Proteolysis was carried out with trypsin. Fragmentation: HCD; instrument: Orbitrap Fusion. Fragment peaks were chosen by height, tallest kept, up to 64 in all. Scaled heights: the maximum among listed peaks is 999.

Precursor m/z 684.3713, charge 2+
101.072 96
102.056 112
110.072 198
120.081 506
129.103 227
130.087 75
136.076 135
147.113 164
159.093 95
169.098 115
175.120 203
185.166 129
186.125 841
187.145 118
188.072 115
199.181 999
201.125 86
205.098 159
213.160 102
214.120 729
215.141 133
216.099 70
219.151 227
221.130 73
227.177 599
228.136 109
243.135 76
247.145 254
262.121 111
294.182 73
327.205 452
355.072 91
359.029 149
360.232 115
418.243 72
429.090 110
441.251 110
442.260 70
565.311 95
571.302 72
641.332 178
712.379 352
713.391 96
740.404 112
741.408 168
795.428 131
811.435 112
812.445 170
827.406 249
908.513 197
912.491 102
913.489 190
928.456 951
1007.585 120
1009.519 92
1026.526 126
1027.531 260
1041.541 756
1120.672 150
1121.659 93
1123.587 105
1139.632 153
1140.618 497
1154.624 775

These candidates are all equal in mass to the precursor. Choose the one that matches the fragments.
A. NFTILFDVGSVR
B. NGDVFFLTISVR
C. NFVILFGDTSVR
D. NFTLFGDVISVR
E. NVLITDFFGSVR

Best fit: E

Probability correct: 0.99
Peaks accounted for:
- imm(F), 120.081
- y_1, 175.120
- int(VL-CO), 185.166
- a_2, 186.125
- int(IT-CO), 187.145
- int(FG), 205.098
- int(VL), 213.160
- b_2, 214.120
- int(IT), 215.141
- b_3, 327.205
- y_4, 418.243
- y_5, 565.311
- y_6, 712.379
- y_7, 827.406
- y_8, 928.456
- y_9, 1041.541
- y_10, 1154.624
Apparently also in the isolation window: IILNTAVAEFFK, 2+, precursor 683.40. Ions: y_1 147.113, b_2 227.177, y_2 294.182, y_3 441.251, y_5 641.332, y_6 740.404, y_7 811.435, y_8 912.491, y_9 1026.526